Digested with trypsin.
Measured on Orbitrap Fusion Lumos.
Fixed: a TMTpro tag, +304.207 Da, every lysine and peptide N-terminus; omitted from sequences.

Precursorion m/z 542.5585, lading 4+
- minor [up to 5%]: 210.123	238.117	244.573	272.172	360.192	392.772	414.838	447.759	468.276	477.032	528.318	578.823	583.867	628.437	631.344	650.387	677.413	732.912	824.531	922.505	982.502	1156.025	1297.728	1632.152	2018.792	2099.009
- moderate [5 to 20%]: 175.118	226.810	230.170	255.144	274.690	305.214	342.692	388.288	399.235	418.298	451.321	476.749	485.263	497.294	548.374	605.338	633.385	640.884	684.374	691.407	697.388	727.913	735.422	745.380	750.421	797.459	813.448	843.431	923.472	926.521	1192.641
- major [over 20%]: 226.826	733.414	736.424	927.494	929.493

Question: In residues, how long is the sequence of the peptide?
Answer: Its length is 13 residues.

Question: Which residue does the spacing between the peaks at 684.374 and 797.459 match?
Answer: Gap: 113.085 | Match: leucine or isoleucine (L/I) | Residue mass: 113.084

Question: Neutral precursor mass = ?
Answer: It is 2166.205 Da, since (m/z − 1.00728) × 4 gives that value.

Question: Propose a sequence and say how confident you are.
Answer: QHNIPVYYTAQPK
Estimated confidence: 99%

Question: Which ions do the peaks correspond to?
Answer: y2²⁺ (274.69) | intact tag (305.21) | b3²⁺ (342.69) | b4²⁺ (399.24) | b5²⁺ (447.76) | y1 (451.32) | b6²⁺ (497.29) | y2 (548.37) | b7²⁺ (578.82) | b3 (684.37) | b4 (797.46)

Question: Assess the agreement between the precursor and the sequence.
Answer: Error in ppm: -1.6 (calculated m/z 542.5593).

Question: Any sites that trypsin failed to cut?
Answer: None.